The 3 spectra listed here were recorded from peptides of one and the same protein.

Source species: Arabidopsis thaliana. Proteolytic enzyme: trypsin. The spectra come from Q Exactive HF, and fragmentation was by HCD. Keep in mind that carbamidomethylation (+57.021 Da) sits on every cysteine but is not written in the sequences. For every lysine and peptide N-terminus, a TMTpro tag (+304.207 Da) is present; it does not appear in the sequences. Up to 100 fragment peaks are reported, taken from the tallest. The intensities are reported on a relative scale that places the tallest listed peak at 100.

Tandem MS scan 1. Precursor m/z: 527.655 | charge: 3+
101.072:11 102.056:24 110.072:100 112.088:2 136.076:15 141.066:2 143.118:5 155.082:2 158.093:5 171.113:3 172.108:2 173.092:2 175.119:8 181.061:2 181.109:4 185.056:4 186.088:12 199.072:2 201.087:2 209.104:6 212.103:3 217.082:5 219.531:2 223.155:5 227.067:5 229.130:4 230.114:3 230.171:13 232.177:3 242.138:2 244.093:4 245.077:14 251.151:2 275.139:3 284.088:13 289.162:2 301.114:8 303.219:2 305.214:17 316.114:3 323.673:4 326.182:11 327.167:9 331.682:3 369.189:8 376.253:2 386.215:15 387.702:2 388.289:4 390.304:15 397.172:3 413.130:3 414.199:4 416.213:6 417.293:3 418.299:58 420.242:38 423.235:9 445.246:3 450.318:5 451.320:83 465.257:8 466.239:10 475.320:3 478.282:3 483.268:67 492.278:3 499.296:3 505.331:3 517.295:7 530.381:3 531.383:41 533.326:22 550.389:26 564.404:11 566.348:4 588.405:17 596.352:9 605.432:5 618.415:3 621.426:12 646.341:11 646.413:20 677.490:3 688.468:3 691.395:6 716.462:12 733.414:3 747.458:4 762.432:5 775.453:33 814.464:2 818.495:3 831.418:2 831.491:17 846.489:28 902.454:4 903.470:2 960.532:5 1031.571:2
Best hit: IIGQDEAVK
Assignment confidence: firm, 99%
What each peak is: y(1) = 451.320, y(2) = 550.389, y(3) = 621.426, b(1) = 418.299, b(2) = 531.383, b(3) = 588.405, b(4) = 716.462, b(5) = 831.491, b(6) = 960.532, b(7) = 1031.571, b(5)-17 = 814.464, a(1) = 390.304, a(4) = 688.468, internal-GQD = 301.114, internal-DEA = 316.114, internal-IGQD = 414.199, immonium Q = 101.072, immonium E = 102.056, cleaved tag = 305.214
Probable co-eluting peptide: DLLEAHIPPGGR (3+), giving y(1) = 175.119, y(3) = 289.162, y(4) = 386.215, y(5) = 483.268, b(2) = 533.326, y(6) = 596.352, b(3) = 646.413, y(7) = 733.414, b(4) = 775.453, b(5) = 846.489

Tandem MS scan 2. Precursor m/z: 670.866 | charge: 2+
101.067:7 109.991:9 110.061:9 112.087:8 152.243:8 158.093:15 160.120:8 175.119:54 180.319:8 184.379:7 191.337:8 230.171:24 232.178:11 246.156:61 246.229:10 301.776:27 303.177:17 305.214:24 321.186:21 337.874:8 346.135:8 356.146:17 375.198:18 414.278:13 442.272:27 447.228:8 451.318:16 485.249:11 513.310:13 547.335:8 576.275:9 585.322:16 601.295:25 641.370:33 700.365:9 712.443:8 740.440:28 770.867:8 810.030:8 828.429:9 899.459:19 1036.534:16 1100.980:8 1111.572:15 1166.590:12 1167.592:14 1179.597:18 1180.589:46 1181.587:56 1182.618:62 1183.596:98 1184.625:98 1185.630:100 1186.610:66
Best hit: HAQVPEEAR
Assignment confidence: firm, 99%
What each peak is: y(1) = 175.119, y(2) = 246.156, y(3) = 375.198, y(5) = 601.295, y(6) = 700.365, y(7) = 828.429, y(8) = 899.459, b(1) = 442.272, b(2) = 513.310, b(3) = 641.370, b(4) = 740.440, y(1)-17 = 158.093, a(1) = 414.278, a(4) = 712.443, internal-PEE = 356.146, immonium R-17 = 112.087, cleaved tag = 305.214

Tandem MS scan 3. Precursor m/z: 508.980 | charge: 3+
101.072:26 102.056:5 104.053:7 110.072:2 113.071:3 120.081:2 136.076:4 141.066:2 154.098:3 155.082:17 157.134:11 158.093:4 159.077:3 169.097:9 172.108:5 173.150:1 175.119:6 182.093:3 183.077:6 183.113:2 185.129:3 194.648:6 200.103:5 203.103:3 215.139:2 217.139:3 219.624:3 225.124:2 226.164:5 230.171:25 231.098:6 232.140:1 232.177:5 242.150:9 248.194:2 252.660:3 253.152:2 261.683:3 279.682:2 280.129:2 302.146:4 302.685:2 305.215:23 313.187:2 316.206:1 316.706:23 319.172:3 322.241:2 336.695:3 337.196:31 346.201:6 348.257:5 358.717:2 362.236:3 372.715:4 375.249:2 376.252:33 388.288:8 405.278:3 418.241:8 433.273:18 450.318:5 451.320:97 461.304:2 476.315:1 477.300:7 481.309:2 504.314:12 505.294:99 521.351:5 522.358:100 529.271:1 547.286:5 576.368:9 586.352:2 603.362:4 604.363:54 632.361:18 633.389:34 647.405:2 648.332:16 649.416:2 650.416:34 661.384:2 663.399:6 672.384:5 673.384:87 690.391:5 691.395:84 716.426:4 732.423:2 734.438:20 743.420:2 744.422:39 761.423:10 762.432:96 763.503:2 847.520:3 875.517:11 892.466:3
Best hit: AEVSAIQAK
Assignment confidence: firm, 99%
What each peak is: y(1) = 451.320, y(1)(2+) = 226.164, y(2) = 522.358, y(2)(2+) = 261.683, y(3) = 650.416, y(4) = 763.503, b(1) = 376.252, b(2) = 505.294, b(3) = 604.363, b(4) = 691.395, b(5) = 762.432, b(6) = 875.517, y(3)-17 = 633.389, b(3)-18 = 586.352, b(4)-18 = 673.384, b(5)-18 = 744.422, a(1) = 348.257, a(2) = 477.300, a(3) = 576.368, a(4) = 663.399, a(5) = 734.438, a(6) = 847.520, internal-SA-18 = 141.066, internal-AI-28 = 157.134, internal-SA = 159.077, internal-QA-28 = 172.108, internal-AI = 185.129, internal-QA = 200.103, internal-IQ = 242.150, internal-AIQ = 313.187, immonium Q = 101.072, immonium E = 102.056, cleaved tag = 305.215
Probable co-eluting peptide: QAQMITEVSGR (3+), giving y(1) = 175.119, y(2) = 232.140, y(3) = 319.172, y(4) = 418.241, b(2) = 504.314, y(5) = 547.286, y(6) = 648.332

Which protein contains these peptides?
Chaperone protein ClpC1, chloroplastic (CLPC1, Q9FI56).

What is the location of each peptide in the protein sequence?
HAQVPEEAR (500-508), AEVSAIQAK (545-553), IIGQDEAVK (610-618).

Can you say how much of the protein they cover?
3% of the protein: 27 of 929 residues.